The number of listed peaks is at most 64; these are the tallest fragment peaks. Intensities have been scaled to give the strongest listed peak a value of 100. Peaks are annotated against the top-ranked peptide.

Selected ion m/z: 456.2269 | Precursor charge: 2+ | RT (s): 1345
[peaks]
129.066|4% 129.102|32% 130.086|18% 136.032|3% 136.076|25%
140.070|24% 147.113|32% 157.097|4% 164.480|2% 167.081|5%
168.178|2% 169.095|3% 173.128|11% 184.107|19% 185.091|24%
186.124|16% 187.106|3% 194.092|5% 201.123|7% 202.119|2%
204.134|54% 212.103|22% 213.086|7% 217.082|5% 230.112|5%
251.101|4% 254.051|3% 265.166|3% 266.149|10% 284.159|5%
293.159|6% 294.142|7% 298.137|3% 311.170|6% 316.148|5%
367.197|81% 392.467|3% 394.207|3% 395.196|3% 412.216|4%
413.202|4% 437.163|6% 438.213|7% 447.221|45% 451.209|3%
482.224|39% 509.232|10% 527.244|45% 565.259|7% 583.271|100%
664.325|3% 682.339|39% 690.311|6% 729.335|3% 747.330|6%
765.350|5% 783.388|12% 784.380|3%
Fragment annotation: 147.113 y1 | 204.134 y2 | 367.197 y3 | 482.224 y4 | 583.271 y5 | 682.339 y6 | 783.388 y7 | 230.112 b2 | 129.102 y1-H2O | 130.086 y1-NH3 | 186.124 y2-H2O | 187.106 y2-NH3 | 565.259 y5-H2O | 664.325 y6-H2O | 212.103 b2-H2O | 213.086 b2-NH3 | 311.170 b3-H2O | 412.216 b4-H2O | 413.202 b4-NH3 | 527.244 b5-H2O | 690.311 b6-H2O | 747.330 b7-H2O | 202.119 a2 | 447.221 p-H2O^2 | 173.128 internal TV-CO | 201.123 internal TV | 217.082 internal TD | 298.137 internal VTD-H2O | 316.148 internal VTD | 437.163 internal TDYG | 136.076 imm. Y
Best hit: QTVTDYGK
Match confidence: confident
PTMs: none
Chemical formula: C39H62N10O15
Calculated monoisotopic mass: 910.4396 Da
Mass error: -0.4 ppm
Explained intensity: 79%
Cleavages seen: 7 of 7
From protein: Apolipoprotein A-II (APOA2, P02652)
Precursor neutral mass: 910.439 Da
Residues whose order the peaks leave open: none

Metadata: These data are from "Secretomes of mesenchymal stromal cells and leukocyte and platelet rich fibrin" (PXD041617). The sample originates from Homo sapiens. Digest: trypsin. The mass spectrometer used was LTQ Orbitrap Elite, with HCD as the fragmentation method.